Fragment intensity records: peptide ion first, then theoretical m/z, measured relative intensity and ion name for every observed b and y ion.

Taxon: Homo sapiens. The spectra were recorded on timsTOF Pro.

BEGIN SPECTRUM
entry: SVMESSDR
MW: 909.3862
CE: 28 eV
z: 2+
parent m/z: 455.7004
#mz	rel. int.	Ion
290.146	274	y(2)
318.148	104	b(3)
377.178	378	y(3)
464.210	215	y(4)
593.253	474	y(5)
724.293	1000	y(6)
END SPECTRUM

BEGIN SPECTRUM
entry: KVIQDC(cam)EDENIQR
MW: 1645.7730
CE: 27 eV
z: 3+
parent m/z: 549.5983
#mz	rel. int.	Ion
303.178	667	y(2)
416.262	1000	y(3)
469.313	667	b(4)
530.305	657	y(4)
584.340	867	b(5)
659.347	762	y(5)
672.809	190	b(11)(2+)
744.371	724	b(6)
774.374	1000	y(6)
873.413	448	b(7)
903.417	705	y(7)
988.440	438	b(8)
1063.447	886	y(8)
END SPECTRUM

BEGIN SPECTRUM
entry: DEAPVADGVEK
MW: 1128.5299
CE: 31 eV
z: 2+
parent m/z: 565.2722
#mz	rel. int.	Ion
245.077	145	b(2)
316.114	938	b(3)
432.245	542	y(4)
547.272	514	y(5)
618.309	704	y(6)
717.378	458	y(7)
814.430	1000	y(8)
885.468	140	y(9)
END SPECTRUM

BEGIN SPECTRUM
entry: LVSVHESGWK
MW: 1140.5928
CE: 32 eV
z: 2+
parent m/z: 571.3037
#mz	rel. int.	Ion
300.192	533	b(3)
477.246	830	y(4)
536.319	378	b(5)
606.288	822	y(5)
665.362	141	b(6)
743.347	1000	y(6)
809.415	593	b(8)
842.416	1000	y(7)
929.448	963	y(8)
1028.516	822	y(9)
END SPECTRUM

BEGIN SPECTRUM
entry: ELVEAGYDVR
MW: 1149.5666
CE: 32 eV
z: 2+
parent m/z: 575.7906
#mz	rel. int.	Ion
243.134	816	b(2)
274.187	517	y(2)
342.202	742	b(3)
552.278	326	y(4)
609.299	599	y(5)
680.336	823	y(6)
809.379	1000	y(7)
908.447	857	y(8)
1021.531	428	y(9)
END SPECTRUM

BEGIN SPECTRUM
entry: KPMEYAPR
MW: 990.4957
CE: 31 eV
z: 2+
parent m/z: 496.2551
#mz	rel. int.	Ion
272.172	592	y(2)
506.272	452	y(4)
635.315	1000	y(5)
649.301	291	b(5)
766.355	452	y(6)
863.408	480	y(7)
END SPECTRUM